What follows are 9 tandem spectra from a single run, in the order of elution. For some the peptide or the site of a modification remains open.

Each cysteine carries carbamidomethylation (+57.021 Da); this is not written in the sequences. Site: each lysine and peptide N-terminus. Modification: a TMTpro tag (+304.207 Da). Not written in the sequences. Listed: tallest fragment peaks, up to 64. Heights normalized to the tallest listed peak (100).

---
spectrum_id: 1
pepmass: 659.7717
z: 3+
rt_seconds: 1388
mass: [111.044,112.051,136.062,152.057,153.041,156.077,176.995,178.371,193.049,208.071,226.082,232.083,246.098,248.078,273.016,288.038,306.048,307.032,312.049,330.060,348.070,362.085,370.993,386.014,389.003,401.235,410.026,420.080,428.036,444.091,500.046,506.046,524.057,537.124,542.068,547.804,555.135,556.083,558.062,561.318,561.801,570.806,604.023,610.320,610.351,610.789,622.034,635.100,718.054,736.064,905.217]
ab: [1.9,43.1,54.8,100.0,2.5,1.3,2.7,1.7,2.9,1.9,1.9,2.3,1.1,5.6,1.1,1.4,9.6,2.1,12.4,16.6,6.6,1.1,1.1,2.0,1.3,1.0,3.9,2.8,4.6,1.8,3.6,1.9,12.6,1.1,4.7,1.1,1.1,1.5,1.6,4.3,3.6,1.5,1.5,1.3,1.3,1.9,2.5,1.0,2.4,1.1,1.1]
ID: no confident match

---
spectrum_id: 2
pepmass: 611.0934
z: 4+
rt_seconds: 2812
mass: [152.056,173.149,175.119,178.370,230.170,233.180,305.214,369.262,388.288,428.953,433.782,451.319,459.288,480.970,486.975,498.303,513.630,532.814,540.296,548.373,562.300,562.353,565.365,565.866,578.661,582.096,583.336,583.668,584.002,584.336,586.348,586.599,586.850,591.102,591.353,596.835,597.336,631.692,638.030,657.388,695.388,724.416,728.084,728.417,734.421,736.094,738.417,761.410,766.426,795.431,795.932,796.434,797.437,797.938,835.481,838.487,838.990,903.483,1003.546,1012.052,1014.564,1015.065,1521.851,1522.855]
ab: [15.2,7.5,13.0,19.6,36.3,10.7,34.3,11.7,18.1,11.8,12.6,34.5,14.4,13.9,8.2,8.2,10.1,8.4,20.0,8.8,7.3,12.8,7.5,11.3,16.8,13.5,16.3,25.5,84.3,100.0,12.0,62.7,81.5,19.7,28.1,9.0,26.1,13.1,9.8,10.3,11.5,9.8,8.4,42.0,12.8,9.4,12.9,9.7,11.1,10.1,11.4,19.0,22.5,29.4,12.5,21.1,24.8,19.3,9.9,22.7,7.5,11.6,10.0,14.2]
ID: S[Phospho]KSKDHAEDK 0.30; or SKS[Phospho]KDHAEDK 0.30
Annotated peaks, assuming the first: 451.319 [y(1)+], 695.388 [y(3)+], 766.426 [y(4)+], 903.483 [y(5)+], 657.388 [y(9)+++], 513.630 [b(5)+++], 1521.851 [b(5)-NH3+], 586.599 [precursor-H3PO4++++], 305.214 [cleaved tag], 586.850 [precursor-H3PO4++++ isotope], 1522.855 [b(5)-NH3+ isotope]

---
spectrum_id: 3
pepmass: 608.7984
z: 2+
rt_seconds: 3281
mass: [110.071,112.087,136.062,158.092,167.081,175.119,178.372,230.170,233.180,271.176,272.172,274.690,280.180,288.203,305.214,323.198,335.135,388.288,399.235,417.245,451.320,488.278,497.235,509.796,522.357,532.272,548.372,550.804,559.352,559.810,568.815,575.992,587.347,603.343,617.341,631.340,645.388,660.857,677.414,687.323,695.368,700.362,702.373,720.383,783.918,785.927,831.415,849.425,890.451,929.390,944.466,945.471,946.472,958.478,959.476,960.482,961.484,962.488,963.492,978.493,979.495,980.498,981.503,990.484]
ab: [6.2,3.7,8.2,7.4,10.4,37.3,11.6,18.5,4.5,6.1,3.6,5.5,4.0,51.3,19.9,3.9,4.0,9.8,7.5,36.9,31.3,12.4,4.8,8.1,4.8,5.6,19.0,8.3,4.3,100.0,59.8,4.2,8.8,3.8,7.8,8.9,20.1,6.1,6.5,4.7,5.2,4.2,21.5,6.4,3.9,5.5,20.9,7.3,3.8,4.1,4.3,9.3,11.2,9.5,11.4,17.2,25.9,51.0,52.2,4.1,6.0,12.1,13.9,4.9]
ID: NS[Phospho]VDELR 0.98
Modifications: phosphorylation on S2; Bonds covered: 5 of 6
Annotated peaks: 175.119 [y(1)+], 288.203 [y(2)+], 417.245 [y(3)+], 532.272 [y(4)+], 631.340 [y(5)+], 929.390 [b(5)+], 158.092 [y(1)-NH3+], 271.176 [y(2)-NH3+], 399.235 [y(3)-H2O+], 700.362 [y(6)-H3PO4+], 488.278 [b(2)-H3PO4+], 587.347 [b(3)-H3PO4+], 702.373 [b(4)-H3PO4+], 831.415 [b(5)-H3PO4+], 559.810 [precursor-H3PO4++], 112.087 [Imm-R-NH3], 305.214 [cleaved tag]

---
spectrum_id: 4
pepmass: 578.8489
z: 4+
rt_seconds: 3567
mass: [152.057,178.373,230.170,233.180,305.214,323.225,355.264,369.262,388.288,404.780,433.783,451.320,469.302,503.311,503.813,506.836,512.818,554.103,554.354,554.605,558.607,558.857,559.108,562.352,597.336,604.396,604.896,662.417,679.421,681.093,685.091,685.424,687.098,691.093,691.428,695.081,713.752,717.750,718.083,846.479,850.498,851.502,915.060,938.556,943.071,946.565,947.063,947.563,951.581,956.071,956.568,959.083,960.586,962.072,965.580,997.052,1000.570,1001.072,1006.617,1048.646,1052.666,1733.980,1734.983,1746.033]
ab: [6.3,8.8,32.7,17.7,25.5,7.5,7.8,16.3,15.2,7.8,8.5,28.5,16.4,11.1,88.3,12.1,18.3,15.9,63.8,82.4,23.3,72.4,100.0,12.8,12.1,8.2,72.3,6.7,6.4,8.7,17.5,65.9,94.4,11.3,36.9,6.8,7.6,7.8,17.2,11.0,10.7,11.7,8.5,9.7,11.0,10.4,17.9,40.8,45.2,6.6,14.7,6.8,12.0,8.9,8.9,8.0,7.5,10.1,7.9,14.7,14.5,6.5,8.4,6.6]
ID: KAES[Phospho]PVKEK 0.80
Annotated peaks: 451.320 [y(1)+], 506.836 [y(3)++], 604.896 [y(5)++], 369.262 [b(1)++], 404.780 [b(2)++], 469.302 [b(3)++], 562.352 [y(2)-H2O+], 1006.617 [b(4)-H3PO4+], 503.813 [b(4)-H3PO4++], 554.354 [precursor-H3PO4++++], 305.214 [cleaved tag], 554.605 [precursor-H3PO4++++ isotope]

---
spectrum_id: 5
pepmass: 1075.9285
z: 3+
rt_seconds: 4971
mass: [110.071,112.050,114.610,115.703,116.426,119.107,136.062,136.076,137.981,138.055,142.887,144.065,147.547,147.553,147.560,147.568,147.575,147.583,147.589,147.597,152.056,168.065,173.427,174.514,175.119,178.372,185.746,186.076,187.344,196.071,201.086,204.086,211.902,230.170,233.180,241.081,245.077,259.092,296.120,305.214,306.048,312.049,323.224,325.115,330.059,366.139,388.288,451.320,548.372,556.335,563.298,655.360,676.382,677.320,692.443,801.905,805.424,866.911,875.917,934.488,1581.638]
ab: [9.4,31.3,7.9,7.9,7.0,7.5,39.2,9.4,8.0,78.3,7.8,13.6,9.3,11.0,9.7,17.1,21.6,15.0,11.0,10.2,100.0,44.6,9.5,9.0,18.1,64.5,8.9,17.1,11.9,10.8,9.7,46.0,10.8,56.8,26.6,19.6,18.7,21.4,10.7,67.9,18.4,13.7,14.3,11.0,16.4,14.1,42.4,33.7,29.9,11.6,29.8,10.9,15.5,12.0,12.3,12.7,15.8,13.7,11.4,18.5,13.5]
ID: unknown

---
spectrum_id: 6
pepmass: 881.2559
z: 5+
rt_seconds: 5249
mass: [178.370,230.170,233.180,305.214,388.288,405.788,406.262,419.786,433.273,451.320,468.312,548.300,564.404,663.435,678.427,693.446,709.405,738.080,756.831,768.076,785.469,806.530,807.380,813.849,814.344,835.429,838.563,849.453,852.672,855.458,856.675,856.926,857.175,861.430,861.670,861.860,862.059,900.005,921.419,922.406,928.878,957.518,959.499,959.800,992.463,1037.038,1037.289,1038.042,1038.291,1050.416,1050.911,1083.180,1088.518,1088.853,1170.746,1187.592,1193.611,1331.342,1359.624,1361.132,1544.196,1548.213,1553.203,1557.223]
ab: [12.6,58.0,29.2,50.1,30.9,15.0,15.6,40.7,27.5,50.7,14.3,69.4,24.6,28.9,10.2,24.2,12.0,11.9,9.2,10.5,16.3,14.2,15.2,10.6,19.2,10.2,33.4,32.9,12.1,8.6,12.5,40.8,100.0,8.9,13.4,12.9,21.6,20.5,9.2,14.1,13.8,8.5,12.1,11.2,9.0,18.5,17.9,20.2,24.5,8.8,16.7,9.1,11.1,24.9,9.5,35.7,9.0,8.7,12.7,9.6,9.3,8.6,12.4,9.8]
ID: not identified

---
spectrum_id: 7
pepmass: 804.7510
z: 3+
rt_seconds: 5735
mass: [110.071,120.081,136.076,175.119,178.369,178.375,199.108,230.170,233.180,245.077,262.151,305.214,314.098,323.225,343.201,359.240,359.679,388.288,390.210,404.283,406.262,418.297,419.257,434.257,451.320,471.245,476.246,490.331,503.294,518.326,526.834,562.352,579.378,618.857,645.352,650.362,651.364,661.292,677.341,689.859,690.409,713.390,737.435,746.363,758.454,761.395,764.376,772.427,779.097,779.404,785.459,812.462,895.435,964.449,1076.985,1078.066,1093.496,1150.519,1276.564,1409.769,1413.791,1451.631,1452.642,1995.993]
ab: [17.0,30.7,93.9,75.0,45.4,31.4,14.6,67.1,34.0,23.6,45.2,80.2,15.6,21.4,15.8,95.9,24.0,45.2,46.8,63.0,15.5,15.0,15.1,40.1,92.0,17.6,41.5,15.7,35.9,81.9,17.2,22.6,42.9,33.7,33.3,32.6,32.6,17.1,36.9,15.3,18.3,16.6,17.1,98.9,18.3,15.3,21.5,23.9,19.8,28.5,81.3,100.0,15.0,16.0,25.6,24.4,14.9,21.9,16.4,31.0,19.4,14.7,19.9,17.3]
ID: unknown

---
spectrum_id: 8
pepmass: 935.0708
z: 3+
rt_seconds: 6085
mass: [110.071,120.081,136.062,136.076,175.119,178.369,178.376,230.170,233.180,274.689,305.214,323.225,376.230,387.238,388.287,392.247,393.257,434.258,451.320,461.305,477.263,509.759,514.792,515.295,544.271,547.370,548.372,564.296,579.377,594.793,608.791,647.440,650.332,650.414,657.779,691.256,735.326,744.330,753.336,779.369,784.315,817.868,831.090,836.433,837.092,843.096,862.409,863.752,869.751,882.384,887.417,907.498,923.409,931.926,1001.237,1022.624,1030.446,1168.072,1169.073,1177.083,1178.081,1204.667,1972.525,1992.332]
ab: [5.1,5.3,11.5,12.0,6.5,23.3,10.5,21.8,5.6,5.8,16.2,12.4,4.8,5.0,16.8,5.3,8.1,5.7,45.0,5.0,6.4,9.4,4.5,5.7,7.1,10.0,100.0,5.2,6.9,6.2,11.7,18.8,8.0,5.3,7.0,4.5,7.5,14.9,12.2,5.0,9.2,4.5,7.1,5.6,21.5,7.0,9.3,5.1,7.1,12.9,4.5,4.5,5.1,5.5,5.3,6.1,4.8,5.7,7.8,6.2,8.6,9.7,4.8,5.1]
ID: not identified

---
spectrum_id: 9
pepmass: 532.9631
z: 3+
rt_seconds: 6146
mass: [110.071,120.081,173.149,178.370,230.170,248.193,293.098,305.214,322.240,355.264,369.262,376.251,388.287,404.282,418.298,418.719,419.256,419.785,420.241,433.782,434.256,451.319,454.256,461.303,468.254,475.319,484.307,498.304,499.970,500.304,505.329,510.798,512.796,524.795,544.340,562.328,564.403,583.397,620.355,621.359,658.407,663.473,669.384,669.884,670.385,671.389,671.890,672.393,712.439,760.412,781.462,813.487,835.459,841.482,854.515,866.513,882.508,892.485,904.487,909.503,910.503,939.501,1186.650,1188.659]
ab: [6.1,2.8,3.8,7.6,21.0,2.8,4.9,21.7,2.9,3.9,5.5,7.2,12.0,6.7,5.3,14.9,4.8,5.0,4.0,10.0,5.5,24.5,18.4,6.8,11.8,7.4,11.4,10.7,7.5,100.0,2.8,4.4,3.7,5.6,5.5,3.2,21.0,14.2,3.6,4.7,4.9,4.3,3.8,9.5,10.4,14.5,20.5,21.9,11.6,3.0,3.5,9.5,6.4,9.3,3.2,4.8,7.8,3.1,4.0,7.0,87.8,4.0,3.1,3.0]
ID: NS[Phospho]RYQLK 0.55
Annotated peaks: 451.319 [y(1)+], 564.403 [y(2)+], 419.256 [b(1)+], 468.254 [b(5)-H3PO4++], 524.795 [b(6)-H3PO4++], 500.304 [precursor-H3PO4+++], 305.214 [cleaved tag]

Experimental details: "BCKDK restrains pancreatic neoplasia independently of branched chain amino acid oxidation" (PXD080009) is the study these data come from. The sample analysed here came from Mus musculus. Sample details: material: pancreas tissue; extract: phosphopeptide enrichment (Fe-NTA). Digestion protease: trypsin. The measurements used Orbitrap Fusion Lumos as the mass spectrometer and HCD for fragmentation.